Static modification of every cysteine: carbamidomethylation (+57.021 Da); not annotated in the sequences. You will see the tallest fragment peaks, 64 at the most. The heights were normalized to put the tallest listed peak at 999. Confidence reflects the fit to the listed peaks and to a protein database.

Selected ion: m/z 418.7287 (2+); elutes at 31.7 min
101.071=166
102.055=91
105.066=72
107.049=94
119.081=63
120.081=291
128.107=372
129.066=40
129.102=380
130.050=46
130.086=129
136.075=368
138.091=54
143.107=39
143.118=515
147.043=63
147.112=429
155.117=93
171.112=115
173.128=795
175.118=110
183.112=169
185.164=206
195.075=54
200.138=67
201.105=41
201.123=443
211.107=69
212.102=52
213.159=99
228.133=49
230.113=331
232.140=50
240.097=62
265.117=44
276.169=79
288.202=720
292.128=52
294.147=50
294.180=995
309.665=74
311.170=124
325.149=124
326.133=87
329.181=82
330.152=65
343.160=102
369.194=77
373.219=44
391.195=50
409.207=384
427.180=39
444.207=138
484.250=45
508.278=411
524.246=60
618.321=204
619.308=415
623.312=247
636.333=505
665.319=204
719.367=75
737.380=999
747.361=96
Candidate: VTQVDFK [confident, 99%]
Calculated mass: 835.4440 Da
Explained intensity: 64%
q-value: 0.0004
Protein match: AAA+ ATPase domain-containing protein (AXG93_1952s1040, A0A176WL91)
Protein's organism: Marchantia polymorpha
Residues the ladder does not order: none
Annotation:
101.071=166 Q immonium
102.055=91 ?
105.066=72 ?
107.049=94 ?
119.081=63 ?
120.081=291 F immonium
128.107=372 ?
129.066=40 ?
129.102=380 y1-H2O
130.050=46 ?
130.086=129 y1-NH3
136.075=368 ?
138.091=54 ?
143.107=39 ?
143.118=515 ?
147.043=63 ?
147.112=429 y1
155.117=93 ?
171.112=115 ?
173.128=795 a2
175.118=110 ?
183.112=169 b2-H2O
185.164=206 ?
195.075=54 ?
200.138=67 int QV-CO
201.105=41 ?
201.123=443 b2
211.107=69 ?
212.102=52 int TQ-H2O
213.159=99 ?
228.133=49 int QV
230.113=331 int TQ
232.140=50 ?
240.097=62 ?
265.117=44 ?
276.169=79 y2-H2O
288.202=720 ?
292.128=52 ?
294.147=50 ?
294.180=995 y2
309.665=74 y5-H2O++
311.170=124 b3-H2O
325.149=124 ?
326.133=87 ?
329.181=82 b3
330.152=65 ?
343.160=102 int QVD
369.194=77 y6++
373.219=44 ?
391.195=50 y3-H2O
409.207=384 y3
427.180=39 ?
444.207=138 int TQVD
484.250=45 ?
508.278=411 y4
524.246=60 ?
618.321=204 y5-H2O
619.308=415 y5-NH3
623.312=247 ?
636.333=505 y5
665.319=204 ?
719.367=75 y6-H2O
737.380=999 y6
747.361=96 ?

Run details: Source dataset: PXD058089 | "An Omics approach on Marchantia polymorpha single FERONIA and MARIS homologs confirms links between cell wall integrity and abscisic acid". Sample origin: Marchantia polymorpha. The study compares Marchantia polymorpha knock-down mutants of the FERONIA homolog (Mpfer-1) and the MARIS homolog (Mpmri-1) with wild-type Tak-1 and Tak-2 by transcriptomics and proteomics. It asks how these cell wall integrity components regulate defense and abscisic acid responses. Proteolysis was carried out with trypsin. Spectra were acquired by HCD fragmentation; the instrument was Q Exactive Plus.